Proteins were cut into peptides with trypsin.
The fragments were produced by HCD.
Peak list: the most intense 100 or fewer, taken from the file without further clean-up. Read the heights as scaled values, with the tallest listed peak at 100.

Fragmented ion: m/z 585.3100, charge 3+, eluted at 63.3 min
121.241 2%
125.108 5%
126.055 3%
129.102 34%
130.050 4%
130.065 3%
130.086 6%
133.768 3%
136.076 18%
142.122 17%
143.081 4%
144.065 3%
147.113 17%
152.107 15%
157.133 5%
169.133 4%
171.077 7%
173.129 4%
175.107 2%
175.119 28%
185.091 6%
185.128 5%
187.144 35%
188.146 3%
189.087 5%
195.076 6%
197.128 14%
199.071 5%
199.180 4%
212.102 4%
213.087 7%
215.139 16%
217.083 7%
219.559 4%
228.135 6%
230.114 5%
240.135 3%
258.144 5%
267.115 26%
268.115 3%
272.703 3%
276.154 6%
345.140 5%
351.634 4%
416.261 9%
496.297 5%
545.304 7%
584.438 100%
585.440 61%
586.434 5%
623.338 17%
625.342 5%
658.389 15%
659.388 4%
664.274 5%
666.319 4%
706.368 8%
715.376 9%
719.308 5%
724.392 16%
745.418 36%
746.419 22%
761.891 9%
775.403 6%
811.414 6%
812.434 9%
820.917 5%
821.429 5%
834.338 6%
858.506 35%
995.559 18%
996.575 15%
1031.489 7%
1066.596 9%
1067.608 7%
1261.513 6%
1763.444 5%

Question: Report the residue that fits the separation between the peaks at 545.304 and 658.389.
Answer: Delta = 113.085; match: leucine or isoleucine (L/I) (residue mass 113.084).

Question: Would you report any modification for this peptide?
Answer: Yes, list deamidation on Q6.

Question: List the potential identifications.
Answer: LTQSEQ(+0.98)AHLSLELQR
How sure: fairly confident
Also possible: LTQ(+0.98)SEQAHLSLELQR, doubtful

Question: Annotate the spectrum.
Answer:
y_6 745.418
a_2 187.144
y_7 858.506
y_1 175.119
y_6 isotope 746.419
y_8 995.559
b_2 215.139
y_5 658.389
b_2-H2O 197.128
y_9 1066.596
y_3 416.261
y_12++ 706.368
y_4 545.304
y_9 isotope 1067.608
y_14++ 820.917
int QSE 345.140
y_5 isotope 659.388
a_2 isotope 188.146

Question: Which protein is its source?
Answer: Nuclear receptor-binding factor 2 (NRBF2, Q96F24), residues 47 to 61.